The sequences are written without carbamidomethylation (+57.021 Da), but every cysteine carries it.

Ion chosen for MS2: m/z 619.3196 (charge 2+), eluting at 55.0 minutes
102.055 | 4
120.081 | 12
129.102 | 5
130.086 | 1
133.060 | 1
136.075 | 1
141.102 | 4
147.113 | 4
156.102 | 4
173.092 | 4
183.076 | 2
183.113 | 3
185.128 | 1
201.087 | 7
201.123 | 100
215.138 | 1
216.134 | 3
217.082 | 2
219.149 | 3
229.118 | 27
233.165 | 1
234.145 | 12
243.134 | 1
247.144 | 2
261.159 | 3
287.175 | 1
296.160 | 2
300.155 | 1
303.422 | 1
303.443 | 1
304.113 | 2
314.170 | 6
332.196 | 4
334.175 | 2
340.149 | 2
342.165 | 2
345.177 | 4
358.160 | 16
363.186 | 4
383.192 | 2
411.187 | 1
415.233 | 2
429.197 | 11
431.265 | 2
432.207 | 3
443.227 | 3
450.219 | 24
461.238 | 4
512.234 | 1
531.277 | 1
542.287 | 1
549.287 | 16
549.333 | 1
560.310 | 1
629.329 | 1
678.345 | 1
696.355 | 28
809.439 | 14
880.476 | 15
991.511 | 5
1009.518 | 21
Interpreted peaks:
- y(1), 147.113
- y(2), 234.145
- y(3), 363.186
- y(4), 450.219
- y(5), 549.287
- y(6), 696.355
- y(7), 809.439
- y(8), 880.476
- y(9), 1009.518
- b(2), 229.118
- b(3), 358.160
- b(4), 429.197
- b(5), 542.287
- y(1)-H2O, 129.102
- y(1)-NH3, 130.086
- y(2)-H2O, 216.134
- y(3)-H2O, 345.177
- y(4)-H2O, 432.207
- y(5)-H2O, 531.277
- y(6)-H2O, 678.345
- y(9)-H2O, 991.511
- b(3)-H2O, 340.149
- b(4)-H2O, 411.187
- a(2), 201.123
- internal EA-CO, 173.092
- internal EA-H2O, 183.076
- internal AL, 185.128
- internal EA, 201.087
- internal IE-CO, 215.138
- internal SE, 217.082
- internal FV-CO, 219.149
- internal LF-CO, 233.165
- internal IE, 243.134
- internal FV, 247.144
- internal LF, 261.159
- internal IEA-H2O, 296.160
- internal SES, 304.113
- internal IEA, 314.170
- internal ALF, 332.196
- internal FVS, 334.175
- internal ALFV, 431.265
- internal EALF, 461.238
- Imm-E, 102.055
- Imm-F, 120.081
Call: DIEALFVSESK
P(correct): 0.99
Elemental formula: C55H88N12O20 | Calculated mass: 1236.6238 Da | Share of listed intensity explained: 93% | Stretches of unproven order: D1-I2

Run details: Enzymatic digestion was performed using trypsin. The spectra were recorded on Q Exactive HF-X.